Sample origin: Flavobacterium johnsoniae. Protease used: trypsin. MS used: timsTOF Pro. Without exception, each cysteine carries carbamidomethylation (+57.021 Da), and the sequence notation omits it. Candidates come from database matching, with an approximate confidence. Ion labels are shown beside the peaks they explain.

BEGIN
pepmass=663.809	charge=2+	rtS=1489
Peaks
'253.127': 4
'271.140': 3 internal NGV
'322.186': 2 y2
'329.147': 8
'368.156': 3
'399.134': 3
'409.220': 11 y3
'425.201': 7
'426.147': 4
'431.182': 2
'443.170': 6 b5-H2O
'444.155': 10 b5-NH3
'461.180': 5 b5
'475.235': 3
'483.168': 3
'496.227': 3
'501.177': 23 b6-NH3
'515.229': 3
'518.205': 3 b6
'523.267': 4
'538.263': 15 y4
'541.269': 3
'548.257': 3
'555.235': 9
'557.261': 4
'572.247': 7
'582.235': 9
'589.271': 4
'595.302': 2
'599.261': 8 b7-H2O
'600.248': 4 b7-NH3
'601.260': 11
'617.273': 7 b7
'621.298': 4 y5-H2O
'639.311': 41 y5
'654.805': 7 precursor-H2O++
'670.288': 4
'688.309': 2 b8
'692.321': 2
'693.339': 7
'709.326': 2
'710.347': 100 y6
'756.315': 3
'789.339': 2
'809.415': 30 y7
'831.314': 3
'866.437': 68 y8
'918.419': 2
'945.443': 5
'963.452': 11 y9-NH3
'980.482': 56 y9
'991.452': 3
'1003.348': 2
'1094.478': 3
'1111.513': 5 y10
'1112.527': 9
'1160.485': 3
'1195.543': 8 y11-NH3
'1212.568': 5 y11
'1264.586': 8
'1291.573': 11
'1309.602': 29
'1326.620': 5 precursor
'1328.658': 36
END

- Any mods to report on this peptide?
  Nope.

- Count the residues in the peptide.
  It has 13 residues.

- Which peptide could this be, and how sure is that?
  GGTMNGVATESFR (99%)

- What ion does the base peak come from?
  mz=710.347; ion=y6; description=the last 6 residues (ATESFR), charge 1+

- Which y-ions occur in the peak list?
  y2, y3, y4, y5, y6, y7, y8, y9, y10 and y11.